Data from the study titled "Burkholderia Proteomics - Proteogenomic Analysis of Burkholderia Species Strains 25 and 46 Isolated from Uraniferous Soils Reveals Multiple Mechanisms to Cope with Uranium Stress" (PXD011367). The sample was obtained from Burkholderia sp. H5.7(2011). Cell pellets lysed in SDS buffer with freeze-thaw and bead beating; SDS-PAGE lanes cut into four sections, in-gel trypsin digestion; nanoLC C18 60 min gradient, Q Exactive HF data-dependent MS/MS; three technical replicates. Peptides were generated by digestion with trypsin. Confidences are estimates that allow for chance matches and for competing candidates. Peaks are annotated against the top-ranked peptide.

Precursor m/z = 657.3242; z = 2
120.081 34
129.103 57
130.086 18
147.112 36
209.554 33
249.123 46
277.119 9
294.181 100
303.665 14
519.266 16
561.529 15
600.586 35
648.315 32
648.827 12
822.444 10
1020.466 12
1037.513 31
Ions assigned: 147.112 [y1 +K]; 294.181 [y2 +F]; 822.444 [y7]; 1037.513 [y9 +TN]; 519.266 [y9(2+)]; 277.119 [b2 +EF]; 1020.466 [b9]; 129.103 [y1-18]; 130.086 [y1-17]; 249.123 [a2]; 648.315 [precursor-18(2+)]; 120.081 [Imm-F]
Possible identities:
1. EFTNDKAVDFK: 90%
PTMs: none
Elemental formula: C59H88N14O20
Calculated mass: 1312.6299 Da
Matched intensity: 79%
Bonds covered: 4 of 10
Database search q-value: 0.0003